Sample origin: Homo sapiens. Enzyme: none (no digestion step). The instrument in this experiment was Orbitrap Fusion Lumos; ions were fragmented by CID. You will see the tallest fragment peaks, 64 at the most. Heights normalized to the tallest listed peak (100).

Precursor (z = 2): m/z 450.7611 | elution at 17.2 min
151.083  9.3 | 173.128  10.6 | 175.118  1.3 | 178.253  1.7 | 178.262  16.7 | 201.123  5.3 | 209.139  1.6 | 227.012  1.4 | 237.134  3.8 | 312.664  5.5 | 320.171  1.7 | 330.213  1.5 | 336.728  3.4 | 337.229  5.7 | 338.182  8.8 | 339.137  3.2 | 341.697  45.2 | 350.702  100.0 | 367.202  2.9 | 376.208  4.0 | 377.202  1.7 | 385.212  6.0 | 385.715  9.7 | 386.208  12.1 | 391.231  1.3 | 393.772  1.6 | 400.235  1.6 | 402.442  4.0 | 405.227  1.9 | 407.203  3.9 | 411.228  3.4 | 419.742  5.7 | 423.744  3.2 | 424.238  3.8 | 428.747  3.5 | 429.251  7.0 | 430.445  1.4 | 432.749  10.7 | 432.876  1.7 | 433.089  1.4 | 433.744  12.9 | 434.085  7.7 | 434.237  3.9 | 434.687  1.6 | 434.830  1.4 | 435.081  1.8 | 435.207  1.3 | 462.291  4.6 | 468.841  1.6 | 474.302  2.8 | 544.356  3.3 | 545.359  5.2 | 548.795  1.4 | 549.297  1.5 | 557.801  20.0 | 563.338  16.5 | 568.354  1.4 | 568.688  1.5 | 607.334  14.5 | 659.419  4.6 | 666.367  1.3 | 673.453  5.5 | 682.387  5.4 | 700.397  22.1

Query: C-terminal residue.
Leucine or isoleucine, written L/I.

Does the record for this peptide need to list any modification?
None to report.

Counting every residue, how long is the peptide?
8 residues in total.

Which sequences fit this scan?
TVHTKTTL
Chance of being right: 99%
Other possibilities: none in contention

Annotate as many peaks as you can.
y6^2 = 350.70, y6-18^2 = 341.70, y6 = 700.40, y5 = 563.34, a2 = 173.13, b3 = 338.18, b7^2 = 385.21, y6-18 = 682.39, b2 = 201.12, y4 = 462.29, b7-18^2 = 376.21, internal VH = 237.13, b3-18 = 320.17, y7^2 = 400.24, internal VH-28 = 209.14, y7-18^2 = 391.23

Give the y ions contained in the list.
y4, y5, y6 and y7.

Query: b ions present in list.
b2, b3 and b7.

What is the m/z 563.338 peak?
m/z 563.338 = y5; the last 5 residues (TKTTL), charge 1+.

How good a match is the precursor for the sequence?
Since the calculated m/z is 450.7611, the error works out to 0.0 ppm.